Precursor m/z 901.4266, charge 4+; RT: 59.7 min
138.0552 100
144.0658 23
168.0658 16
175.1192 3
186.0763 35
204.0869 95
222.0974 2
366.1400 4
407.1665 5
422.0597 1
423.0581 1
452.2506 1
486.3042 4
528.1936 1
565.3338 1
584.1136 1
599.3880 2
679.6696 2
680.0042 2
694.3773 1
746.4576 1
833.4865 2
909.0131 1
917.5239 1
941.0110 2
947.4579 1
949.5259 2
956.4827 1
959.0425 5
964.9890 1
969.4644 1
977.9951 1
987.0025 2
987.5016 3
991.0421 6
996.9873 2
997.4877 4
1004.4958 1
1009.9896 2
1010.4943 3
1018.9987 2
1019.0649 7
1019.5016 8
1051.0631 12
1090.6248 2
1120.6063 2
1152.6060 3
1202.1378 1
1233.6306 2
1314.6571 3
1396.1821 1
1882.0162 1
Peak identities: 175.1192 is y1 +R, 486.3042 is y4 +PTL, 599.3880 is y5 +L, 746.4576 is y6 +F, 833.4865 is y7 +S, 1090.6248 is y10 +GSL, 452.2506 is b1 +(tmtpro)-M(ox), 565.3338 is b2 +I, 694.3773 is b3 +E, 138.0552 is HexNAc fragment oxonium, 144.0658 is HexNAc fragment oxonium, 168.0658 is HexNAc-2H2O oxonium, 186.0763 is HexNAc-H2O oxonium, 204.0869 is HexNAc oxonium, 366.1400 is HexHexNAc oxonium, 528.1936 is Hex2HexNAc oxonium, 949.5259 is Y0++, 1051.0631 is Y1++, 1233.6306 is Y3++, 1314.6571 is Y4++
First choice: (tmtpro)-M(ox)IEN(HexNAc6Hex3)GSLSFLPTLR, probable, 90%
PTMs: a TMTpro tag on the N-terminus, oxidation on M1 and an N-glycan of composition HexNAc6Hex3 on N4 | Elemental formula: C144[13C]7H249N25[15N]2O70S | Calculated mass: 3601.6651 Da | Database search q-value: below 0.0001 | Protein's organism: Homo sapiens | Neutral mass: 3601.677 Da | Stretches of unproven order: G5-L7, P11-L13

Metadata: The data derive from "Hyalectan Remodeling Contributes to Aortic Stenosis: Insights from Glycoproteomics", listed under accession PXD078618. This sample is of Homo sapiens origin. Sample conditions: material: aortic valve leaflet; extract: guanidine HCl extract, glycopeptide enriched (HILIC-Z); multiplexed groups: control valve, noncalcified and calcified regions of diseased valve, pooled reference. Digestion was done with trypsin. Instrument: Orbitrap Ascend, HCD.